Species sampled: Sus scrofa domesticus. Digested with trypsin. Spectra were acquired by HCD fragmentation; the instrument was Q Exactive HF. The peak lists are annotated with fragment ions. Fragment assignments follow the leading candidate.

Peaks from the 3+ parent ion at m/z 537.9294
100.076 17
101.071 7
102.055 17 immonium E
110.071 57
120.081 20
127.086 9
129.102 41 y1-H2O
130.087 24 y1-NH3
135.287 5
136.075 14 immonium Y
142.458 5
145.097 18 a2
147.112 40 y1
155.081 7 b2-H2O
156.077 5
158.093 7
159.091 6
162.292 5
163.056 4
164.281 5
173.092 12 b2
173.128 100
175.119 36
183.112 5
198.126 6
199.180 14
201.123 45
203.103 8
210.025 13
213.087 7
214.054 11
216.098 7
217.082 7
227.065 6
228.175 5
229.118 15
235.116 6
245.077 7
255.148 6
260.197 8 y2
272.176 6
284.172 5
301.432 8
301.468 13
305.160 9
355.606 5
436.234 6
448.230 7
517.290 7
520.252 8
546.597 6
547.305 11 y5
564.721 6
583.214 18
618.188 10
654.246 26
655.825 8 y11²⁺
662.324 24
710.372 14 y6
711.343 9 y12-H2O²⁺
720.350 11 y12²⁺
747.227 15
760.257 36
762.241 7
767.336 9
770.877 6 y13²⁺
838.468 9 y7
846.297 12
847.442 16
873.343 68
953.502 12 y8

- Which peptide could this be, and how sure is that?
  ATEDELDKYSEALK (confidence 0.99)

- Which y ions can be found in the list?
  y1, y2, y5, y6, y7, y8, y11, y12 and y13.

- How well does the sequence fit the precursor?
  By calculation the m/z is 537.9298, which means an error of -0.7 ppm.

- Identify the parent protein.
  Tropomyosin alpha-1 chain (A0A8D0N7F0), residues 92 to 105 (not unique: other genes encoding it, 6).

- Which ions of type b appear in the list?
  b2.